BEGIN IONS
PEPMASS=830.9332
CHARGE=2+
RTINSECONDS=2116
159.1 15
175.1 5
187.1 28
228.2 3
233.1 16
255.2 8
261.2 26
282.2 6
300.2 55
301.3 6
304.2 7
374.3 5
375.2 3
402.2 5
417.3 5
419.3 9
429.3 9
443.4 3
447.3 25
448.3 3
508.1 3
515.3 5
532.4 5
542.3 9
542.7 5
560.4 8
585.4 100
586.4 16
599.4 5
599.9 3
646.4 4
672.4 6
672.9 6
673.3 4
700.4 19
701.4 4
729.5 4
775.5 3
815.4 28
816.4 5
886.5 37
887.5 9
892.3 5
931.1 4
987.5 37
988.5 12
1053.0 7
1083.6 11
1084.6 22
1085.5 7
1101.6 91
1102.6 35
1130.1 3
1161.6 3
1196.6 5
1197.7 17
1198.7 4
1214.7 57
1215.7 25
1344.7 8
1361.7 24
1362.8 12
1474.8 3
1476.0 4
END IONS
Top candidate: SVLFLNTADDPAIER (confidence 99%)
Modified residues: none; Theoretical neutral mass: 1659.8468 Da; Precursor error: +3.0 ppm; Matched intensity: 85%; Backbone bonds with an ion: 12 of 14; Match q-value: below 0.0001; From protein: A-type ATP synthase subunit B (atpB, A9A2Q9); Order not fixed by the main ion series: S1-V2, P11-A12
Assignments:
ion	m/z
y1+	175.1
y2+	304.2
y3+	417.3
y5+	585.4
y6+	700.4
y7+	815.4
y8+	886.5
y9+	987.5
y10+	1101.6
y11+	1214.7
y12+	1361.7
y13+	1474.8
b2+	187.1
b3+	300.2
b4+	447.3
b5+	560.4
b7+	775.5
y10-H2O+	1083.6
y10-NH3+	1084.6
y11-H2O+	1196.6
y11-NH3+	1197.7
y12-NH3+	1344.7
y12-H2O++	672.4
b3-H2O+	282.2
b4-H2O+	429.3
a2+	159.1
a4+	419.3
a5+	532.4
a6+	646.4
b5-H2O+ or y10-H2O++	542.3
b4+ 13C	448.3
y5+ 13C	586.4
y6+ 13C	701.4
y7+ 13C	816.4
y8+ 13C	887.5
y9+ 13C	988.5
y10-NH3+ 13C	1085.5
y10+ 13C	1102.6
y11-NH3+ 13C	1198.7
y11+ 13C	1215.7
y12+ 13C	1362.8
y13+ 13C	1476.0

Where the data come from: This sample is of Nitrosopumilus maritimus SCM1 origin. Recorded for this sample: strain: SCM1; material: whole cells; medium: trace metal clean medium with 1 mM ammonia. Digested with trypsin. The mass spectrometer was Orbitrap Fusion. Fragment masses are of low resolution, good to about 0.5 m/z.